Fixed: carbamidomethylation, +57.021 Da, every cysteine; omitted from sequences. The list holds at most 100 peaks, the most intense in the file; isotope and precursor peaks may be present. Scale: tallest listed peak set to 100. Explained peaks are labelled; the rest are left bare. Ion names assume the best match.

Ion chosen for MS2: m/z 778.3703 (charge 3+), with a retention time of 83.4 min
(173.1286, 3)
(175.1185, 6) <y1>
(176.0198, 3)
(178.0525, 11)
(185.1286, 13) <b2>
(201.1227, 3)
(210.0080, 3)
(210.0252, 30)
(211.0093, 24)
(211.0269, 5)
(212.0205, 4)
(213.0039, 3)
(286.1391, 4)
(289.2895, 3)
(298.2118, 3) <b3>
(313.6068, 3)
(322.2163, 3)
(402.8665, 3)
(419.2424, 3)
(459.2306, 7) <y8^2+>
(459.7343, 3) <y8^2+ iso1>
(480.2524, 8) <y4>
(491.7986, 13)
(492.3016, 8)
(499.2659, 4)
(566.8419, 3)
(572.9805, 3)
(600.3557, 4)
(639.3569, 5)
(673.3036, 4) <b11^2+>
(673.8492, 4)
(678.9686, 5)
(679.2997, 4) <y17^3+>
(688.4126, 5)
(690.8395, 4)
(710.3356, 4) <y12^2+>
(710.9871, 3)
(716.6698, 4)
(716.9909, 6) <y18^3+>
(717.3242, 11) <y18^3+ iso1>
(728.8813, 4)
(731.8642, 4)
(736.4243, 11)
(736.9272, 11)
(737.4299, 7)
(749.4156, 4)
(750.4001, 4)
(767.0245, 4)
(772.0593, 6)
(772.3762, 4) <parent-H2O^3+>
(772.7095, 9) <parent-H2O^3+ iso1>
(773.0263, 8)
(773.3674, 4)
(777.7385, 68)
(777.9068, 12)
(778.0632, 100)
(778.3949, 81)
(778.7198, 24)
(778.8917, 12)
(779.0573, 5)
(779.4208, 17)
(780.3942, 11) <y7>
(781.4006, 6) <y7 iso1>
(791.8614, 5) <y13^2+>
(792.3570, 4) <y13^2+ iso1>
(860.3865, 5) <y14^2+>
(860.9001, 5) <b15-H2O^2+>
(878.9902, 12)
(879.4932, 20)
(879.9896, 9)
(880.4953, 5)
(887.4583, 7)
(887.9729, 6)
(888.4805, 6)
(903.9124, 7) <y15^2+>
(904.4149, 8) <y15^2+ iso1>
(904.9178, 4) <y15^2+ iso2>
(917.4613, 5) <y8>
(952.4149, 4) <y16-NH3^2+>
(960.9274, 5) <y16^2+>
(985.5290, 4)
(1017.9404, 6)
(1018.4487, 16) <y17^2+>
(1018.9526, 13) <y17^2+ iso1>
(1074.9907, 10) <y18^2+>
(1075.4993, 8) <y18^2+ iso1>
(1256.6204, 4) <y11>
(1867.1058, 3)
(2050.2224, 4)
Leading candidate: ALLN(deam)NSHYYHMAHGKDFASR, 0.95
Chemical formula: C103H149N31O30S; Calculated mass: 2332.0807 Da; Precursor error: +3.6 ppm; Cleavages seen: 13 of 19; Stretches of unproven order: A1-L2, H10-M11, G14-D16, F17-S19

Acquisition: Species in the dataset: Homo sapiens and Mus musculus. Proteolytic enzyme: trypsin. Instrument of acquisition: Q Exactive.